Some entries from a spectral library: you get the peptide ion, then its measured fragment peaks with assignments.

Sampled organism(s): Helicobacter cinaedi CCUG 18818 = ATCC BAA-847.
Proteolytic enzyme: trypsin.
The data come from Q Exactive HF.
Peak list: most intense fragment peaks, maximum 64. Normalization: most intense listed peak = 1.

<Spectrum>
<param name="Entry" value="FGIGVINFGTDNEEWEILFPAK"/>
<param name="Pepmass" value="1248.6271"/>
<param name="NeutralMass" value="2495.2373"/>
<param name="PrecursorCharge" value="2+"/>
<mz_array>120.081 129.102 130.087 136.076 141.102 147.113 159.092 169.097 205.097 218.151 225.160 228.135 259.144 262.119 270.181 273.161 297.192 299.207 304.003 315.203 318.183 327.204 328.189 330.181 347.208 361.188 372.228 375.203 429.254 440.289 441.270 443.266 444.263 446.277 462.273 474.272 477.251 542.334 543.297 559.357 571.304 572.298 575.356 587.355 656.380 684.371 688.441 817.475 828.476 1003.575 1004.560 1054.579 1074.441 1132.595 1221.520 1261.650 1335.577 1375.667 1443.786 1445.783 1648.798 1649.778 1796.843 1909.877</mz_array>
<intensity_array>0.16 0.18 0.06 0.07 0.05 0.18 0.09 0.07 0.06 0.11 0.07 0.21 0.10 0.09 0.11 0.06 0.06 0.09 0.12 1.00 0.06 0.19 0.08 0.06 0.08 0.21 0.15 0.27 0.16 0.05 0.05 0.07 0.05 0.43 0.39 0.27 0.06 0.10 0.07 0.13 0.10 0.05 0.20 0.07 0.06 0.08 0.13 0.10 0.09 0.09 0.06 0.07 0.06 0.05 0.08 0.05 0.06 0.07 0.07 0.06 0.15 0.16 0.06 0.08</intensity_array>
<ann>"F immonium" "y(1)-H2O" "y(1)-NH3" "" "int. PA-CO" "y(1)" "W immonium" "int. PA" "b(2)" "y(2)" "" "int. IN" "" "int. NF" "int. IGV" "" "y(3)-H2O" "" "" "y(3)" "b(3)" "int. VIN" "" "" "a(4)" "" "" "b(4)" "" "" "" "" "y(4)-H2O" "a(5)" "y(4)" "b(5)" "" "" "" "" "" "" "y(5)" "b(6)" "" "b(7)-NH3" "y(6)" "y(7)" "" "" "" "" "" "y(9)" "" "y(10)" "" "" "" "" "y(14)" "" "" ""</ann>
</Spectrum>
Probability: 99%

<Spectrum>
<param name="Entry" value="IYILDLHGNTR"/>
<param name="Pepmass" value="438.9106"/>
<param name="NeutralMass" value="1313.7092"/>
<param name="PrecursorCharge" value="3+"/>
<mz_array>110.072 119.049 120.081 129.102 130.087 135.044 136.076 147.113 167.082 169.133 173.129 175.119 183.113 185.165 187.145 195.076 196.060 197.128 199.181 201.124 213.088 214.665 227.175 229.117 234.145 235.145 244.165 249.160 251.150 254.150 259.075 263.139 276.170 277.154 288.202 292.648 304.017 308.197 323.245 325.223 339.240 342.204 346.107 347.229 348.228 349.189 367.234 401.289 406.704 446.294 447.231 463.247 514.374 519.789 584.290 591.279 601.407 609.357 676.377 697.374 704.363 795.370 812.401 925.486</mz_array>
<intensity_array>0.18 0.05 0.16 0.26 0.08 0.08 1.00 0.14 0.09 0.04 0.08 0.17 0.05 0.04 0.05 0.07 0.06 0.05 0.19 0.09 0.04 0.07 0.08 0.06 0.17 0.08 0.03 0.67 0.05 0.25 0.08 0.04 0.05 0.24 0.17 0.35 0.09 0.04 0.21 0.09 0.17 0.16 0.08 0.09 0.04 0.16 0.33 0.24 0.11 0.06 0.52 0.23 0.06 0.12 0.44 0.06 0.30 0.05 0.04 0.28 0.04 0.04 0.46 0.36</intensity_array>
<ann>"H immonium" "" "" "" "" "" "Y immonium" "" "" "" "" "y(1)" "" "" "" "" "" "" "int. IL-CO" "int. LD-CO" "" "" "int. IL" "int. LD" "" "" "" "a(2)" "int. LH" "" "" "" "y(2)" "b(2)" "" "y(5)++" "" "" "" "" "" "int. ILD" "" "" "" "y(6)++" "" "" "y(7)++" "" "y(4)" "y(8)++" "" "y(9)++" "y(5)" "" "" "" "" "y(6)" "" "y(7)-NH3" "y(7)" "y(8)"</ann>
</Spectrum>
Probability: 99%

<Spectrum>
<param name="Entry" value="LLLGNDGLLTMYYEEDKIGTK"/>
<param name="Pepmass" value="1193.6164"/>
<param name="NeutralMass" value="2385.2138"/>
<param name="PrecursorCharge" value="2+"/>
<mz_array>129.102 147.112 199.180 227.175 230.077 279.171 284.197 285.156 286.140 287.098 295.238 305.181 327.093 383.155 397.282 399.224 400.182 412.182 418.265 422.162 429.209 440.178 457.203 468.246 494.296 496.241 513.265 525.266 535.249 537.180 542.294 546.361 552.278 553.262 570.290 609.324 626.351 638.352 648.340 655.381 661.388 665.377 666.349 683.374 751.437 768.466 779.434 790.431 796.456 828.337 919.471 941.426 1072.467 1082.535 1173.515 1245.600 1286.597 1376.639 1459.668 1477.690 1479.675 1572.757 1590.774 1760.889</mz_array>
<intensity_array>0.17 0.13 0.81 1.00 0.09 0.12 0.17 0.18 0.13 0.16 0.11 0.60 0.13 0.10 0.10 0.10 0.51 0.14 0.33 0.12 0.11 0.32 0.17 0.10 0.11 0.10 0.12 0.28 0.12 0.10 0.15 0.60 0.11 0.57 0.16 0.19 0.12 0.25 0.11 0.11 0.31 0.10 0.64 0.19 0.22 0.15 0.29 0.27 0.11 0.09 0.33 0.13 0.13 0.65 0.21 0.71 0.12 0.55 0.12 0.94 0.20 0.13 0.62 0.18</intensity_array>
<ann>"y(1)-H2O" "y(1)" "a(2)" "b(2)" "int. ND" "" "int. LLG" "int. LGN" "int. DGL" "int. GND" "" "y(3)" "" "" "b(4)" "int. DGLL" "int. LGND" "" "y(4)" "" "" "" "" "" "b(5)-NH3" "" "" "" "" "int. YEED" "" "y(5)" "" "" "" "b(6)-NH3" "b(6)" "" "" "a(7)" "y(6)" "" "b(7)-NH3" "b(7)" "" "a(8)" "b(8)-NH3" "y(7)" "b(8)" "" "y(8)" "" "" "y(9)" "" "y(10)" "" "y(11)" "y(12)-H2O" "y(12)" "" "y(13)-H2O" "y(13)" "y(15)"</ann>
</Spectrum>
Probability: 98%

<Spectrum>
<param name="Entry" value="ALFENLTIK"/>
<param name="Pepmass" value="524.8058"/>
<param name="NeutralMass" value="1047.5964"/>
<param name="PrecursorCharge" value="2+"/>
<mz_array>120.071 120.081 120.091 129.102 130.065 130.086 136.076 147.113 157.134 175.086 185.128 187.144 200.139 214.086 215.139 217.097 226.119 228.134 233.164 234.124 235.105 244.092 249.124 249.160 260.196 261.156 277.118 303.991 304.034 305.128 311.172 329.183 339.167 357.178 361.244 391.159 408.223 422.204 423.191 424.255 440.213 458.228 474.199 474.326 476.249 504.246 553.303 570.259 570.356 571.345 577.292 587.281 588.371 605.292 638.277 639.279 666.343 699.407 700.377 717.412 786.342 846.470 864.292 864.483</mz_array>
<intensity_array>0.03 0.84 0.03 0.14 0.05 0.07 0.06 0.15 1.00 0.03 0.24 0.03 0.03 0.03 0.03 0.06 0.03 0.06 0.08 0.16 0.03 0.04 0.13 0.04 0.10 0.08 0.12 0.03 0.06 0.03 0.11 0.04 0.03 0.04 0.21 0.15 0.04 0.04 0.03 0.03 0.09 0.04 0.03 0.07 0.04 0.05 0.04 0.03 0.02 0.04 0.03 0.11 0.27 0.07 0.02 0.05 0.05 0.07 0.07 0.40 0.04 0.05 0.02 0.70</intensity_array>
<ann>"" "F immonium" "" "y(1)-H2O" "" "y(1)-NH3" "" "y(1)" "a(2)" "" "b(2)" "int. LT-CO" "int. NL-CO" "" "int. LT" "" "" "int. NL" "" "" "" "int. EN" "int. FE-CO" "" "y(2)" "" "int. FE" "" "" "" "int. NLT-H2O" "int. NLT" "int. ENL-H2O" "int. ENL" "y(3)" "int. FEN" "" "" "" "" "" "" "" "y(4)" "" "int. LFEN" "" "" "y(5)-H2O" "y(5)-NH3" "" "" "y(5)" "" "" "" "" "y(6)-H2O" "" "y(6)" "" "y(7)-H2O" "" "y(7)"</ann>
</Spectrum>
Probability: 99%

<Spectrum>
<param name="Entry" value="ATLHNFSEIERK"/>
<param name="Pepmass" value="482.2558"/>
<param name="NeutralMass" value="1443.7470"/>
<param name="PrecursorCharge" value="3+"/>
<mz_array>100.076 102.055 110.072 120.081 127.087 129.102 130.086 136.076 145.097 147.113 166.061 173.092 175.119 187.144 197.129 200.139 207.087 214.323 215.140 225.123 234.123 237.136 251.150 252.109 267.118 292.120 302.085 303.213 304.001 319.111 328.682 341.190 346.677 347.230 361.184 375.188 399.175 409.234 417.246 418.180 432.259 462.255 474.265 500.753 506.285 537.273 545.338 546.287 571.289 571.779 580.293 624.310 637.333 656.363 674.380 736.366 749.368 761.419 776.418 863.443 885.352 894.431 908.476 1022.518</mz_array>
<intensity_array>0.11 0.08 1.00 0.25 0.09 0.73 0.34 0.14 0.17 0.36 0.18 0.10 0.21 0.33 0.15 0.17 0.08 0.13 0.20 0.07 0.12 0.15 0.27 0.16 0.07 0.10 0.10 0.12 0.10 0.44 0.17 0.08 0.09 0.15 0.11 0.07 0.07 0.08 0.15 0.24 0.32 0.13 0.14 0.09 0.10 0.09 0.29 0.07 0.09 0.08 0.34 0.08 0.14 0.09 0.24 0.13 0.12 0.24 0.07 0.12 0.15 0.10 0.16 0.30</intensity_array>
<ann>"" "E immonium" "H immonium" "F immonium" "" "y(1)-H2O" "y(1)-NH3" "" "a(2)" "y(1)" "" "b(2)" "" "" "" "" "" "" "" "" "" "" "" "" "" "" "" "y(2)" "" "" "" "" "" "" "" "" "int. HNF" "" "" "" "y(3)" "" "" "" "" "b(5)" "y(4)" "" "y(9)-H2O++" "b(10)++" "y(9)++" "" "" "y(5)-H2O" "y(5)" "" "" "y(6)" "" "" "" "" "y(7)" "y(8)"</ann>
</Spectrum>
Probability: 99%